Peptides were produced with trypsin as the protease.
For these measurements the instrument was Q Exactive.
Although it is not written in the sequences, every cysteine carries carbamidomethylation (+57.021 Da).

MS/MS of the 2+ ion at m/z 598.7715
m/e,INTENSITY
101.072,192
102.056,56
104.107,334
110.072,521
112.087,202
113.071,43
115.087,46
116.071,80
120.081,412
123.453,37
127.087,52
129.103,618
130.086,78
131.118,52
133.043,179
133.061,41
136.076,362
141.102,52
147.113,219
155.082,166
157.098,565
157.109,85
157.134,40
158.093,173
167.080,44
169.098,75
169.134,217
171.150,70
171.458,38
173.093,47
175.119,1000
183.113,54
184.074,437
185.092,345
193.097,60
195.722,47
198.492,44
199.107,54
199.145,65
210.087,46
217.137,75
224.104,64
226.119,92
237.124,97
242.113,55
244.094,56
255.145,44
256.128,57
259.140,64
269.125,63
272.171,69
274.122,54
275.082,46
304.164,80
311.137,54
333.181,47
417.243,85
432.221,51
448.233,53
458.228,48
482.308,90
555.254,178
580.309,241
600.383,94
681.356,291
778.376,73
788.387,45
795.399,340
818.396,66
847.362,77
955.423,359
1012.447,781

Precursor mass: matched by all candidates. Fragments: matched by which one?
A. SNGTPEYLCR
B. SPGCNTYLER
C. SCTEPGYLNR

Candidate B. Matches among the b and y ions: 3 for A, 11 for B and 2 for C.

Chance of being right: 99%
Matched peaks:
102.056 → Imm-E
112.087 → Imm-R-NH3
127.087 → PG-CO internal
133.043 → Imm-C(cam)
136.076 → Imm-Y
155.082 → PG internal
157.098 → a2
157.109 → y1-H2O
158.093 → y1-NH3
167.080 → b2-H2O
175.119 → y1
185.092 → b2
224.104 → b3-H2O
242.113 → b3
275.082 → CN internal
304.164 → y2
417.243 → y3
555.254 → y9 2+
580.309 → y4
681.356 → y5
778.376 → y6-NH3
795.399 → y6
955.423 → y7
1012.447 → y8